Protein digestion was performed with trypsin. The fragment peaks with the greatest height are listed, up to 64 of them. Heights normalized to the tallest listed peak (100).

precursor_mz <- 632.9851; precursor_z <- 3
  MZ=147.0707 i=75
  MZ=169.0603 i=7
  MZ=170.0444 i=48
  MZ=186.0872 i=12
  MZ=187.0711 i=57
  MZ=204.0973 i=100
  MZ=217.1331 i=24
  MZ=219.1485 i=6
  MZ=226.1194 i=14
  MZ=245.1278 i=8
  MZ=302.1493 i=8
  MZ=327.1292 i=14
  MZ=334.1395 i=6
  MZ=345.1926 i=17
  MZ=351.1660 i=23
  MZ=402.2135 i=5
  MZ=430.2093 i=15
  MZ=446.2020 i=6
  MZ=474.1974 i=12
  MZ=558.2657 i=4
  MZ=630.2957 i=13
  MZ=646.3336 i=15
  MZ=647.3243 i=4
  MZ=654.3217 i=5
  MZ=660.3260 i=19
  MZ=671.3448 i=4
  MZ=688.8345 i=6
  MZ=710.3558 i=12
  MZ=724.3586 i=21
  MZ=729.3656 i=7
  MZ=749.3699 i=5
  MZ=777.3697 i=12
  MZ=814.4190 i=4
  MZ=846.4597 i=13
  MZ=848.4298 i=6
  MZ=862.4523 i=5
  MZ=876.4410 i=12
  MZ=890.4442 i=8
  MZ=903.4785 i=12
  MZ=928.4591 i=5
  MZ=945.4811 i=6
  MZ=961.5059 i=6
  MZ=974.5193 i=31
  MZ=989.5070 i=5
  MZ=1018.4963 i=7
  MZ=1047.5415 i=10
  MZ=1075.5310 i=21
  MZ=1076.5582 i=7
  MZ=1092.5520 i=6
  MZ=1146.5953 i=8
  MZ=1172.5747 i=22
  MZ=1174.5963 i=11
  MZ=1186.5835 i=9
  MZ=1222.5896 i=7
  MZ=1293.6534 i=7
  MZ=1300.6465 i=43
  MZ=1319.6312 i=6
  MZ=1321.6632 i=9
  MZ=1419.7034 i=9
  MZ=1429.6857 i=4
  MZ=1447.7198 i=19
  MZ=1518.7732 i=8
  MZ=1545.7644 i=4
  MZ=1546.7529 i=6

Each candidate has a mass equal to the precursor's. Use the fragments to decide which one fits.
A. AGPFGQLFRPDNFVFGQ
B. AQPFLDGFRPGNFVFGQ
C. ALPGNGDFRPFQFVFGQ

Pick A, AGPFGQLFRPDNFVFGQ. b and y ions that find a matching peak: 12 for A, 9 for B and 8 for C.

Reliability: secure
Fragment ions: y2 (204.10) | y2-17 (187.07) | b12 (1300.65) | b9 (974.52) | int PF-28 (217.13) | y3 (351.17) | b13^2+ (724.36) | b13 (1447.72) | b5 (430.21) | int PDN (327.13) | b3 (226.12) | y15-17^2+ (876.44) | y2-18 (186.09) | int PDNF (474.20) | b11 (1186.58) | y11-18 (1321.66) | int GPF (302.15) | int PF (245.13) | a14 (1518.77) | b14 (1546.75) | y3-17 (334.14) | a5 (402.21) | b7-17 (654.32) | b13-18 (1429.69) | b7 (671.34) | b6 (558.27)